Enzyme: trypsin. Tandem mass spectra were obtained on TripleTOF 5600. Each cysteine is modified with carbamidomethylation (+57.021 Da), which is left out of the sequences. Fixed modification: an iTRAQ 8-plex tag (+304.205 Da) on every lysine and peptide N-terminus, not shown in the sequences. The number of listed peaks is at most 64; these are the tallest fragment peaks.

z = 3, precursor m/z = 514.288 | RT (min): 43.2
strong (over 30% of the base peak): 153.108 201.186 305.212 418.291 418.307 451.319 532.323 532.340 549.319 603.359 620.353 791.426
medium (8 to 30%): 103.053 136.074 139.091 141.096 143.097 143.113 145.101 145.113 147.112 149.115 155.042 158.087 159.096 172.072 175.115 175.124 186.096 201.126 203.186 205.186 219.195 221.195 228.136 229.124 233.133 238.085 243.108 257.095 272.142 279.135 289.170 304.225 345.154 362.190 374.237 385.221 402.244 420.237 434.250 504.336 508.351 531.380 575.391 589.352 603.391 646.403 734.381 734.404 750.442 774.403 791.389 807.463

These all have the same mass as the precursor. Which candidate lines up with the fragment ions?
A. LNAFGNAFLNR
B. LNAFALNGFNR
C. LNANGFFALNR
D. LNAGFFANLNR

Pick A, LNAFGNAFLNR.

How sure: confident
What each peak is:
  532.340 b2
  418.291 b1
  791.426 y7
  549.319 y4
  305.212 tag ion
  620.353 y5
  402.244 y3
  504.336 a2
  734.404 y6
  774.403 y7-17
  807.463 b5
  243.108 internal GNA
  385.221 y3-17
  575.391 a3
  750.442 b4